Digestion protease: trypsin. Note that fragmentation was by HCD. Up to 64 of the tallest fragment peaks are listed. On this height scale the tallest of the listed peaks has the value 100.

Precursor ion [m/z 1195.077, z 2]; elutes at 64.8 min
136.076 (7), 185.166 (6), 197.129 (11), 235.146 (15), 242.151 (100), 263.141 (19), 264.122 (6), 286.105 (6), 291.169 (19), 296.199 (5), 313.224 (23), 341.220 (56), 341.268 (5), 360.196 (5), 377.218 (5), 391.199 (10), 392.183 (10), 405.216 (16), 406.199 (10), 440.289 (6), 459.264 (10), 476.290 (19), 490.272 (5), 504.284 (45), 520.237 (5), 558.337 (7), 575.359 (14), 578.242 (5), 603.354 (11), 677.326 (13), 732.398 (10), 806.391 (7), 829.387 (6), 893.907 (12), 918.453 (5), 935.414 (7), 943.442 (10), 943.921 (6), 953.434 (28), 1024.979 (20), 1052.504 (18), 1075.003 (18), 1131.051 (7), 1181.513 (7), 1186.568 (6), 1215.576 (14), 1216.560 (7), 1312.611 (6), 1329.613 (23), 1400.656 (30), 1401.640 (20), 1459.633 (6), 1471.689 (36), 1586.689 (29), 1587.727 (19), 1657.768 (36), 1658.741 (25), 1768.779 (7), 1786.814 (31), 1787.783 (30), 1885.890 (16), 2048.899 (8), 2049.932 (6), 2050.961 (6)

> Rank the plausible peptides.
GALVYVEADAANYVFERDDGSK (0.99)

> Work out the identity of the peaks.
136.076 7 imm(Y)
185.166 6 unknown
197.129 11 unknown
235.146 15 int VY-CO
242.151 100 b3
263.141 19 int VY
264.122 6 unknown
286.105 6 unknown
291.169 19 y3
296.199 5 unknown
313.224 23 a4
341.220 56 b4
341.268 5 unknown
360.196 5 unknown
377.218 5 unknown
391.199 10 unknown
392.183 10 int YVE
405.216 16 unknown
406.199 10 y4
440.289 6 unknown
459.264 10 unknown
476.290 19 a5
490.272 5 unknown
504.284 45 b5
520.237 5 unknown
558.337 7 unknown
575.359 14 a6
578.242 5 unknown
603.354 11 b6
677.326 13 y6
732.398 10 b7
806.391 7 unknown
829.387 6 y15²⁺
893.907 12 y16²⁺
918.453 5 b9
935.414 7 y8-H2O
943.442 10 y17²⁺
943.921 6 unknown
953.434 28 y8
1024.979 20 y18²⁺
1052.504 18 y9
1075.003 18 unknown
1131.051 7 y20²⁺
1181.513 7 unknown
1186.568 6 prec-NH3²⁺
1215.576 14 y10
1216.560 7 unknown
1312.611 6 y11-NH3
1329.613 23 y11
1400.656 30 y12
1401.640 20 unknown
1459.633 6 unknown
1471.689 36 y13
1586.689 29 unknown
1587.727 19 unknown
1657.768 36 y15
1658.741 25 unknown
1768.779 7 y16-H2O
1786.814 31 y16
1787.783 30 unknown
1885.890 16 y17
2048.899 8 y18
2049.932 6 unknown
2050.961 6 unknown

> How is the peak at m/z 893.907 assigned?
m/z 893.907 represents y16²⁺, namely the last 16 residues (EADAANYVFERDDGSK), charge 2+.

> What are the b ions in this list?
b3, b4, b5, b6, b7 and b9.